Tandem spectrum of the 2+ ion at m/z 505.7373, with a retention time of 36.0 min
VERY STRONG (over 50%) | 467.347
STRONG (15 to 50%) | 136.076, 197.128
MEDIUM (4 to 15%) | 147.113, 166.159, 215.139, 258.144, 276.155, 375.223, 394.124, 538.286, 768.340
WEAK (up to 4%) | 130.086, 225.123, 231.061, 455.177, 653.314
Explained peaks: 147.113: y1 +K; 276.155: y2 +E; 375.223: y3 +V; 538.286: y4 +Y; 653.314: y5 +D; 768.340: y6 +N(+0.98); 130.086: y1-NH3; 258.144: y2-H2O; 225.123: b2-H2O; 455.177: b4-H2O; 215.139: a2; 394.124: int(N(+0.98)DY); 136.076: Imm-Y
Plausible peptides:
1) Q(+0.98)IN(+0.98)DYVEK: 0.98
Molecular formula: C44H67N9O18
Monoisotopic mass: 1009.4604 Da
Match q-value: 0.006
Source protein: Alpha-1-antitrypsin (SERPINA1, P01009)
Residues: 180-187
Stretches of unproven order: Q1-I2

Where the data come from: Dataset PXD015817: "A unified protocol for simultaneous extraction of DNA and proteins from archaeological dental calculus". The biological material was derived from Homo sapiens. The study tests a unified protocol that extracts DNA and proteins together from archaeological dental calculus, against standard DNA-only and protein-only (FASP) protocols. Calculus from several individuals of differing age and preservation was extracted with both protein protocols at two starting weights (2 mg and 10 mg) and analysed by LC-MS/MS. Experimental condition: material: archaeological dental calculus. The enzyme used for digestion was trypsin. Spectra from Q Exactive.